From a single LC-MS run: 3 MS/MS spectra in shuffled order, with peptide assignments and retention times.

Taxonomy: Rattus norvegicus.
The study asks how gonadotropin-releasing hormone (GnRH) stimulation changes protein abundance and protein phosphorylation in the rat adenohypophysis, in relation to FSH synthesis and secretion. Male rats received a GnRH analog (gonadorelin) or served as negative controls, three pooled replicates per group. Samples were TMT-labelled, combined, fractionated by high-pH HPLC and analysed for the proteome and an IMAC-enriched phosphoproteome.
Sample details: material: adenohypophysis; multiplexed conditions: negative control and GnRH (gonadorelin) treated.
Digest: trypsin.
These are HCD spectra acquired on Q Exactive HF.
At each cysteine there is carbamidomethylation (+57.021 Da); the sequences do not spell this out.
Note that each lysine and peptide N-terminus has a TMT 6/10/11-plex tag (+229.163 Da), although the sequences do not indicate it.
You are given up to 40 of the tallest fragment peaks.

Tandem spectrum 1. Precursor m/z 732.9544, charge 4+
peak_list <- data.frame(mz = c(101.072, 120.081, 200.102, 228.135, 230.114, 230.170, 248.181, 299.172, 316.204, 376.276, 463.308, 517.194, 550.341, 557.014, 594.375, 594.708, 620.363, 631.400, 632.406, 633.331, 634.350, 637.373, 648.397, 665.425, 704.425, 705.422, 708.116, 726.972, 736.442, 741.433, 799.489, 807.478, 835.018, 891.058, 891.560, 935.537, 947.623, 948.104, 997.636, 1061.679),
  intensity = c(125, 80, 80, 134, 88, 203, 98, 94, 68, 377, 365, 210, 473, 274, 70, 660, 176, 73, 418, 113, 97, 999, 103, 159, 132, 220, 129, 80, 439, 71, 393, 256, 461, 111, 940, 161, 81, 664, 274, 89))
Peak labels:
mz,ion
376.276,y1 +K
463.308,y2 +S
550.341,y3 +S
637.373,y4 +S
736.442,y5 +V
807.478,y6 +A
935.537,y7 +Q
835.018,b10²⁺
557.014,b10³⁺
891.560,b11²⁺ +L
594.708,b11³⁺
948.104,b12²⁺ +I
632.406,b12³⁺
997.636,b13²⁺ +V
665.425,b13³⁺
708.116,b14³⁺ +Q
200.102,int. QA
228.135,int. VQ
299.172,int. VQA
101.072,Q immonium
230.170,whole tag
Peptide: KKPAGPSVSELIVQAVSSSK 99%
Recorded at 47.0 min

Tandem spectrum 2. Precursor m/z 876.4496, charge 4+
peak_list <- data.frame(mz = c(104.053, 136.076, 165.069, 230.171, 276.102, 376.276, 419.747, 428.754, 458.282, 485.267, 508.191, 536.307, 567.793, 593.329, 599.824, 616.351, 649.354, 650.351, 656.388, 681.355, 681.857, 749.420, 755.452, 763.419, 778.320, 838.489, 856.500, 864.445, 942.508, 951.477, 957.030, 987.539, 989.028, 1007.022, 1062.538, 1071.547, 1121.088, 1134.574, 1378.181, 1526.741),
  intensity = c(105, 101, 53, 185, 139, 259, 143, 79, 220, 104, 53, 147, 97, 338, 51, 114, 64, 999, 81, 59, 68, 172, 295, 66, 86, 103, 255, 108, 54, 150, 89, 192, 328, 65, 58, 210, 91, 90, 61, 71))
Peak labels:
mz,ion
376.276,y1 +K
536.307,y2 +C
593.329,y3 +G
650.351,y4 +G
749.420,y5 +V
864.445,y6 +D
951.477,y7 +S
1526.741,y12
942.508,y13²⁺ +K
1007.022,y14²⁺ +E
1071.547,y15²⁺ +E
1121.088,y16²⁺ +V
458.282,b2 +ID
656.388,b4 +PT
755.452,b5 +V
856.500,b6 +T
987.539,b7 +M
1134.574,b8 +M[+15.9949]
989.028,b13²⁺
1062.538,y15-H2O²⁺
838.489,b6-H2O
276.102,int. M[+15.9949]Q
508.191,int. TMM[+15.9949]Q
616.351,int. EEK
104.053,M immonium
136.076,Y immonium
230.171,whole tag
Peptide: IDPTVTMM[+15.9949]QVEEKPDVTYSDVGGCK 95%
Recorded at 45.9 min

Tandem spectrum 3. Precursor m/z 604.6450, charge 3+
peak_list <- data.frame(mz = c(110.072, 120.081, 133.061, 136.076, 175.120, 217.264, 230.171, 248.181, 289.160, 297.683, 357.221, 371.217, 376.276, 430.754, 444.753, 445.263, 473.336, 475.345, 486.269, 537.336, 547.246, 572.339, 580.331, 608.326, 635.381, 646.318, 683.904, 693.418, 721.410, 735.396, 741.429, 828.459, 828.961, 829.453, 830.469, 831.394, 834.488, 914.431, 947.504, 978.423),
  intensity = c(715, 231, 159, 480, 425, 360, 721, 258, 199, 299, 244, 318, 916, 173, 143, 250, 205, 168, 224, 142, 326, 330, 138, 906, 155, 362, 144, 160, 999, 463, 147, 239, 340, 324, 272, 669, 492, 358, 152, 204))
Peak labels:
mz,ion
175.120,y1 +R
289.160,y2 +N
547.246,y4 +EE
646.318,y5 +V
831.394,y7 +GQ
978.423,y8 +M[+15.9949]
445.263,b3 +GAS
608.326,b4 +Y
721.410,b5 +L
834.488,b6 +L
914.431,y8-CH4SO
580.331,a4
693.418,a5
136.076,Y immonium
230.171,whole tag
Peptide: GASYLLM[+15.9949]GQVEENR 99%
Recorded at 34.5 min